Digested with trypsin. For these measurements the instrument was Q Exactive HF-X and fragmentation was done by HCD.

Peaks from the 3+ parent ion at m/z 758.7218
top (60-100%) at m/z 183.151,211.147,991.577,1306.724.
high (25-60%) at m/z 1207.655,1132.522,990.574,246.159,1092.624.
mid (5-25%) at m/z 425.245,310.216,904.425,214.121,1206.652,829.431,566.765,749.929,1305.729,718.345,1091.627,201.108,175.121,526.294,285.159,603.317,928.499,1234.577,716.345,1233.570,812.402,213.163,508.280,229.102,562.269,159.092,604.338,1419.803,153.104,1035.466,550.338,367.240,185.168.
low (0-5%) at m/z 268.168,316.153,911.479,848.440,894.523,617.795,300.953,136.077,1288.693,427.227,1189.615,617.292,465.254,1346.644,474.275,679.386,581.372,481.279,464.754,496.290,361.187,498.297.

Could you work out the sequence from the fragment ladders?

Since the precursor at m/z 758.7218 has charge 3+, its neutral mass is 2273.144 Da.

y-ion ladder, read starting at the C-terminus, from H2O plus a proton (19.018):
y1 175.121: +156.103 = R
y2 246.159: +71.038 = A
y3 361.187: +115.028 = D
y4 474.275: +113.088 = L/I
y5 603.317: +129.042 = E
y6 718.345: +115.028 = D
y7 904.425: +186.080 = W
y8 1035.466: +131.041 = M
y9 1132.522: +97.056 = P
y10 1233.570: +101.048 = T
From: last y ion; to: whole peptide (MH+); difference: 1040.58 = a gap of unknown composition

b series, N-terminal residue first, counted from a proton (1.007):
b2 214.121: +213.114 = possibly G + R, or N + V (order not shown)
b3 285.159: +71.038 = A
b5 562.269: +277.110 = possibly N + Y (order not shown)
b7 716.345: +154.076 = possibly G + P (order not shown)
b8 829.431: +113.086 = L/I
b9 928.499: +99.068 = V

Joining the ladders at b 928.499 and y 1233.570: 113.09 = L/I

These singly charged ions give only part of the sequence: <gap 213.114>A<gap 277.110><gap 154.076>LVLTPMWDELDAR. L is written for L/I.

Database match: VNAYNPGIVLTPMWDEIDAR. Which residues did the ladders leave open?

213.114 = VN (calculated 213.111)
277.110 = YN (calculated 277.106)
154.076 = PG (calculated 154.074)
The peptide's calculated mass is 2273.115 Da.

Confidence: 99%
Labelled peaks:
m/z 136.08: imm Y
m/z 159.09: imm W
m/z 175.12: y1+
m/z 214.12: b2+
m/z 246.16: y2+
m/z 268.17: PGI internal
m/z 285.16: b3+
m/z 361.19: y3+
m/z 367.24: PGIV internal
m/z 474.28: y4+
m/z 562.27: b5+
m/z 566.77: y9++
m/z 581.37: PGIVLT internal
m/z 603.32: y5+
m/z 617.29: y10++
m/z 617.80: y10++ 13C
m/z 716.35: b7+
m/z 718.35: y6+
m/z 812.40: b8-NH3+
m/z 829.43: b8+
m/z 848.44: y15-NH3++
m/z 904.43: y7+
m/z 911.48: b9-NH3+
m/z 928.50: b9+
m/z 1035.47: y8+
m/z 1132.52: y9+
m/z 1233.57: y10+
m/z 1234.58: y10+ 13C